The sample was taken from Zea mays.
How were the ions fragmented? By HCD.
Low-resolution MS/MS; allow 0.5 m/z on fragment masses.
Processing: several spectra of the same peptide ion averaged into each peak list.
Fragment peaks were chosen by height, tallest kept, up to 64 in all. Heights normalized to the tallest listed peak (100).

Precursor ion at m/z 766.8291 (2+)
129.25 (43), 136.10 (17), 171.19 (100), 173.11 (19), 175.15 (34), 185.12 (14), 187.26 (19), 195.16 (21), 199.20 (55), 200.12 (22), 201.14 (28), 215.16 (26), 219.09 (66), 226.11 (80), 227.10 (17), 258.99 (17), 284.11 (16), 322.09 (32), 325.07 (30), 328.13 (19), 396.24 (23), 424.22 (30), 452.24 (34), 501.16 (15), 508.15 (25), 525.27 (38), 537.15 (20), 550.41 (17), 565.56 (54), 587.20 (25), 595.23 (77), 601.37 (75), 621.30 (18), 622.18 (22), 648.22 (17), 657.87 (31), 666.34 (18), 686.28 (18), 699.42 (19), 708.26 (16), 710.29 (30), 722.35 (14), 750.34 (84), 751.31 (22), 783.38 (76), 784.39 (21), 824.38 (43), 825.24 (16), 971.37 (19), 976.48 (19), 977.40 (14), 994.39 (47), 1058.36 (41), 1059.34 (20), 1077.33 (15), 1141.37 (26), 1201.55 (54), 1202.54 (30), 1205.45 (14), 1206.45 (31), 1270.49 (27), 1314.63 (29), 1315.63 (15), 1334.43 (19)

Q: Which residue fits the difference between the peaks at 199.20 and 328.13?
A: The peaks are 128.93 apart, matching glutamate (E) with residue mass 129.04.

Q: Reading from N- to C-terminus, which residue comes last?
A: Residue: arginine (R).

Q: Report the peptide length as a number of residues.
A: A total of 12 residues.

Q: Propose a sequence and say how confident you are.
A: VVEM[+15.9949]SM[+15.9949]NDSWFR (very strong)

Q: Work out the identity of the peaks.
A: y1 (175.15), y2 (322.09), y3 (508.15), y4 (595.23), y5 (710.29), y6 (824.38), y7 (971.37), y8 (1058.36), y9 (1205.45), y10 (1334.43), b2 (199.20), b3 (328.13), y11-H2O^2 (708.26), a2 (171.19), y6 iso1 (825.24), y8 iso1 (1059.34)

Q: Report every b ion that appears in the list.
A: b2 and b3.